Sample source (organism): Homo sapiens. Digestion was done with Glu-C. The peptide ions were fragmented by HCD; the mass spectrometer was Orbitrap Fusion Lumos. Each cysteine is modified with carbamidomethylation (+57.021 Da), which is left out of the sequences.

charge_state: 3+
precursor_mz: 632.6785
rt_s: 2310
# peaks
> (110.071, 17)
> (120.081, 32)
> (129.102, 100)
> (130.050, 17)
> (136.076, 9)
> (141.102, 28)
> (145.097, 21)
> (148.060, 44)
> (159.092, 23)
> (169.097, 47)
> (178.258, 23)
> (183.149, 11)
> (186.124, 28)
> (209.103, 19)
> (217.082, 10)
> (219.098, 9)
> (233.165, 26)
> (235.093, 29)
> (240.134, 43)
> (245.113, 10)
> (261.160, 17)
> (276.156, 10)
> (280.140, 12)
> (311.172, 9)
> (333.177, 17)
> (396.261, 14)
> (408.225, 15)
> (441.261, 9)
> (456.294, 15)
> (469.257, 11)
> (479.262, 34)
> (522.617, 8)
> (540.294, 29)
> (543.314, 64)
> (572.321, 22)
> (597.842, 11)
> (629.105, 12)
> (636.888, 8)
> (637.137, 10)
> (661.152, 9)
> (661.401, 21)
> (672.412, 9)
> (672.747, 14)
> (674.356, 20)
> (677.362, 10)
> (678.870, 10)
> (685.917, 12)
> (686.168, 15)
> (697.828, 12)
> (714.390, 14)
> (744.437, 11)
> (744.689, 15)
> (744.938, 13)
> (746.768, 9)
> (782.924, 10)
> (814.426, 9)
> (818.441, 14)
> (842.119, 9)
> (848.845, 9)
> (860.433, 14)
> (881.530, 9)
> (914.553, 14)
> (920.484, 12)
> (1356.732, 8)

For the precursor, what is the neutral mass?
A neutral mass of 1895.014 Da follows from (m/z − 1.00728) × 3.

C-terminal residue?
E = glutamate.

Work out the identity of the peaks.
148.060 is y1+ +E, 276.156 is y2+ +K, 333.177 is y3+ +G, 543.314 is y5+ +PL, 674.356 is y6+ +M, 860.433 is y7+ +W, 1356.732 is y12+, 678.870 is y12++, 714.390 is y13++ +A, 782.924 is y14++ +H, 818.441 is y15++ +A, 261.160 is b2+ +FL, 469.257 is b4+ +AH, 540.294 is b5+ +A, 677.362 is b12++, 130.050 is y1-H2O+, 233.165 is a2+, 441.261 is a4+, 280.140 is int(AHA), 396.261 is int(PLGK), 110.071 is immonium H, 120.081 is immonium F, 159.092 is immonium W

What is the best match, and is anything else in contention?
FLAHAPTKGLWMPLGKE (confidence 0.99)